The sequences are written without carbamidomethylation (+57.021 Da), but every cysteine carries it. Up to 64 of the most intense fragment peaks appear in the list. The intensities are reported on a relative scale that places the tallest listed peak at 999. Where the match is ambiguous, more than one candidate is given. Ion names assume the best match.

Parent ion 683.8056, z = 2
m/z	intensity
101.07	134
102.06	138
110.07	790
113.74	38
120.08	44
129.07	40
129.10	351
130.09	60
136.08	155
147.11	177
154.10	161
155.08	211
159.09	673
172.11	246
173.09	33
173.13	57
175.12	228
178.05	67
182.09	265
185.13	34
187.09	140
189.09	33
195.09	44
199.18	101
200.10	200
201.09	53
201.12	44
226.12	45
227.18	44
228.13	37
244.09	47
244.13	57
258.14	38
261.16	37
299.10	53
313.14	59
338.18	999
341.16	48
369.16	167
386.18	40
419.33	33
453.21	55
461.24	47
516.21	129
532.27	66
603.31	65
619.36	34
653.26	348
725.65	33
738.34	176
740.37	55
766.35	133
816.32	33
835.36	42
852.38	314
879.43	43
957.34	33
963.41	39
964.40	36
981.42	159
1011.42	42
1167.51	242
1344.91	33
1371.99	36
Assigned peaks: 175.12 -> y1 +R, 338.18 -> y2 +Y, 453.21 -> y3 +D, 341.16 -> y5^2+ +EV, 738.34 -> y6 +G, 852.38 -> y7 +N, 981.42 -> y8 +E, 1167.51 -> y9 +W, 200.10 -> b2 +QA, 386.18 -> b3 +W, 835.36 -> y7-NH3, 963.41 -> y8-H2O, 964.40 -> y8-NH3, 182.09 -> b2-H2O, 369.16 -> b3-NH3, 1011.42 -> b9-H2O, 101.07 -> a1, 172.11 -> a2, 244.09 -> int(EN), 102.06 -> imm(E), 136.08 -> imm(Y), 159.09 -> imm(W)
Rank 1: QAWENGEVDYR (confidence 99%)
PTMs: none
Theoretical neutral mass: 1365.5949 Da
Mass error: +1.2 ppm
Intensity explained: 53%
Backbone bonds with an ion: 8 of 10
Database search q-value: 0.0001
Precursor neutral mass: 1365.597 Da
Residues the ladder does not order: Q1-A2, E7-V8
Likely co-fragmented peptide: ERDDHLLLAENDKQEALHAAANEK (4+), giving 147.11 -> y1, 461.24 -> y4, 516.21 -> b4, 532.27 -> y5, 603.31 -> y6, 653.26 -> b5, 740.37 -> y7, 766.35 -> b6, 879.43 -> b7

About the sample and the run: Proteins were digested with trypsin. The mass spectrometer was Q Exactive.